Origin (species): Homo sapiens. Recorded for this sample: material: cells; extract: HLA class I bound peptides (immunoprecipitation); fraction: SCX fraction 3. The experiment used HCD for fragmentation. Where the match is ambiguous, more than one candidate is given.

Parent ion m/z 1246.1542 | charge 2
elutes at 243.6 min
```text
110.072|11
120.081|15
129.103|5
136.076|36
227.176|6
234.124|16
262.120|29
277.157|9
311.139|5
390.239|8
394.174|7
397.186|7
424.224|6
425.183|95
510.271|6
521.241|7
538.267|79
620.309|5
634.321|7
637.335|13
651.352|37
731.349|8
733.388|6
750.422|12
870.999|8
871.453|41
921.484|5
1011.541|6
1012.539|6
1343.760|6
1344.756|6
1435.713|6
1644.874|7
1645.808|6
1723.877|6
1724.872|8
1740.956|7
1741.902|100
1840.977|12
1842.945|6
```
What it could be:
  NFYIIVPPLTLNFVEHSISC(cam)K, probability 90%
Chemical formula: C117H179N27O31S; Precursor error: -1.7 ppm; Intensity explained: 87%; Species: Homo sapiens
Fragment annotation: 110.072 [immonium H], 120.081 [immonium F], 129.103 [y1-H2O], 136.076 [immonium Y], 227.176 [internal II], 234.124 [a2], 262.120 [b2], 277.157 [internal YI], 311.139 [internal FY], 390.239 [internal YII], 394.174 [y3], 397.186 [a3], 424.224 [internal FYI], 425.183 [b3], 510.271 [a4], 521.241 [b4-NH3], 538.267 [b4], 634.321 [b5-NH3], 651.352 [b5], 731.349 [y6], 733.388 [b6-NH3], 750.422 [b6], 871.453 [y15^2+], 1723.877 [y15-H2O], 1724.872 [y15-NH3], 1741.902 [y15], 1840.977 [y16]